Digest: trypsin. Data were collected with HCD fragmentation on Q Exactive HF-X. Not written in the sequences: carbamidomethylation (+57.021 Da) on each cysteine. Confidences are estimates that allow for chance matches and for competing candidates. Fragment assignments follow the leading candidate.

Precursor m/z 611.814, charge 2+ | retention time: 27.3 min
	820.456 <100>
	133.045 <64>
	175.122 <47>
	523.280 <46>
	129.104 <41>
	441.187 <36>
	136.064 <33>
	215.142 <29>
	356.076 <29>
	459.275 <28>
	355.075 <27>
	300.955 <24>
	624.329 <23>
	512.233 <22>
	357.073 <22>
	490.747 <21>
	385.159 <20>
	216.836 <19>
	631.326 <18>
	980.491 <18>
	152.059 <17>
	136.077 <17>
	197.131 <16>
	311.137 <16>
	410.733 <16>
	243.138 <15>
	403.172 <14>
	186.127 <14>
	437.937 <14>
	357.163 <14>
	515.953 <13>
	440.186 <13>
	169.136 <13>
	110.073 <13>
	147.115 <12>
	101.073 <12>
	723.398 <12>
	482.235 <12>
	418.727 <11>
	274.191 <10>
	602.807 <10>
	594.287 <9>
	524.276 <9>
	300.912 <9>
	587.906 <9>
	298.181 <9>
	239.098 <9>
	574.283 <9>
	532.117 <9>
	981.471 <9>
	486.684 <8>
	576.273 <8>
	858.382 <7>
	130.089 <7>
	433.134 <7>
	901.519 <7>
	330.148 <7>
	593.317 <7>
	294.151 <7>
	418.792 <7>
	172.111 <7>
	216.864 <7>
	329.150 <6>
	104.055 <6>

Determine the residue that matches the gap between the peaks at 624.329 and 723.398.
Difference 99.069, in line with valine (V) (residue mass 99.068).

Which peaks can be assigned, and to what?
imm. H = 110.07, imm. C(cam) = 133.05, y1 = 175.12, a2 = 215.14, b2 = 243.14, int(PVT) = 298.18, int(CPV) = 357.16, b3-18 = 385.16, b3 = 403.17, y7^2+ = 410.73, y8-17^2+ = 482.24, y8^2+ = 490.75, y4 = 523.28, parent-18^2+ = 602.81, y5 = 624.33, y6 = 723.40, y7 = 820.46, y8 = 980.49

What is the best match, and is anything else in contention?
{"EICPVTPHNR": "99%"}

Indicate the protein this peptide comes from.
Oleate hydratase (MX635_06600, A0AAW8R8S3, Carnobacterium divergens), residues 542 to 551 (other genes whose proteins hold it: 1).